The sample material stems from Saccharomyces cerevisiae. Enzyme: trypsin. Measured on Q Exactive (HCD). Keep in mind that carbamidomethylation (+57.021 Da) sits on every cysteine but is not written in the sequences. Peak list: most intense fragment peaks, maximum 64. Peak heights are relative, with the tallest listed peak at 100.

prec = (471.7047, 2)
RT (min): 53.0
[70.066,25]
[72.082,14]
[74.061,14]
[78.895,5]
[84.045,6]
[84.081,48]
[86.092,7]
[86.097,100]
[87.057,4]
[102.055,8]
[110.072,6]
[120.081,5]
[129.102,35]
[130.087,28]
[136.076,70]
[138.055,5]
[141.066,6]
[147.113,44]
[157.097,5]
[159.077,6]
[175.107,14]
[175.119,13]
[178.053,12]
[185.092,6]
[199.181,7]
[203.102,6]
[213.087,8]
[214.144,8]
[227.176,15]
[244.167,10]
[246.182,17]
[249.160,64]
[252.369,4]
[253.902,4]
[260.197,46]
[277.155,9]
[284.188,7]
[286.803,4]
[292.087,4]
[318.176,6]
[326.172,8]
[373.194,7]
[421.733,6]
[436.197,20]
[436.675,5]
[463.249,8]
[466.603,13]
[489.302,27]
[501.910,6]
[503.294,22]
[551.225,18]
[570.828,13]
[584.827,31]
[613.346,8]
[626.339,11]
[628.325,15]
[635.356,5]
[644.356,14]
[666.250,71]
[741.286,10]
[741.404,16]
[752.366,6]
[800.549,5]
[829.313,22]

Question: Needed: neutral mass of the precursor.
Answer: With 1.00728 as the proton mass, (m/z − 1.00728) × 2 = 941.395 Da.

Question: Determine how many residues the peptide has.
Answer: It has 7 residues.

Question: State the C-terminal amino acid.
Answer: It is arginine (R).

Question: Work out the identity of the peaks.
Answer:
imm T 74.061
imm L/I 86.097
imm Y 136.076
y1 175.119
a2 249.160
b2 277.155
y3 436.197
y4 551.225
y5 666.250
y6 829.313

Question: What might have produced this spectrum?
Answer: LYDDTCR
Certainty: near certain, 98%

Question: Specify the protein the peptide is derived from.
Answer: Phosphoacetylglucosamine mutase (PCM1, P38628), residues 11 to 17.

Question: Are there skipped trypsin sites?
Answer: Count: 0.